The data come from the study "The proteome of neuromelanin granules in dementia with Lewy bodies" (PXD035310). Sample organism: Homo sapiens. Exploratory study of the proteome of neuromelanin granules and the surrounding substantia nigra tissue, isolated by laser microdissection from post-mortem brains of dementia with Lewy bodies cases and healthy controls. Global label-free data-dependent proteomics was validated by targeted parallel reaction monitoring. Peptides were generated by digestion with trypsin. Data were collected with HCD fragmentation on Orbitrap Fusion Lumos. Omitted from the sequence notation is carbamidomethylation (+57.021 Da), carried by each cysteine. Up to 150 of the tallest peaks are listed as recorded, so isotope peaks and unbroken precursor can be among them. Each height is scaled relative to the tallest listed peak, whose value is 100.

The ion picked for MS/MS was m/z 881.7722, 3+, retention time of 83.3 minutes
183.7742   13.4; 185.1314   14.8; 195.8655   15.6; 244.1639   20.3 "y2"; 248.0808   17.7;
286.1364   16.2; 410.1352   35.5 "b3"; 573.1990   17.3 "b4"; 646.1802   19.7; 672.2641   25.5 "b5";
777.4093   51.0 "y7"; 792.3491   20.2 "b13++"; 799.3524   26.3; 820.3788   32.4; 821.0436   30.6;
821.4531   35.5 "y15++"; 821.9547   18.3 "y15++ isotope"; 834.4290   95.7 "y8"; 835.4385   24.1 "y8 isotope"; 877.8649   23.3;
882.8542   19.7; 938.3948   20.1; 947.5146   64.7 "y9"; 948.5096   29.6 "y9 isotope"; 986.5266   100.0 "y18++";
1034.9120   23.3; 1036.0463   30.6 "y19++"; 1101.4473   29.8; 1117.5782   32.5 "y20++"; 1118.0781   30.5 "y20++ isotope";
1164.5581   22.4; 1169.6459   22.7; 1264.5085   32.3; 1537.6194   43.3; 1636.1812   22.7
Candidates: {"DFM(+15.99)YVSQDPKDQLLLGPTYATPK": "high"}
Modified residues: oxidation on M3; Theoretical neutral mass: 2642.2938 Da; Backbone bonds with an ion: 9 of 22; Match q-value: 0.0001; Organism: Homo sapiens; Measured neutral mass: 2642.295 Da; Order not fixed by the main ion series: D1-M3, S6-D8, P9-L13, P17-T21, P22-K23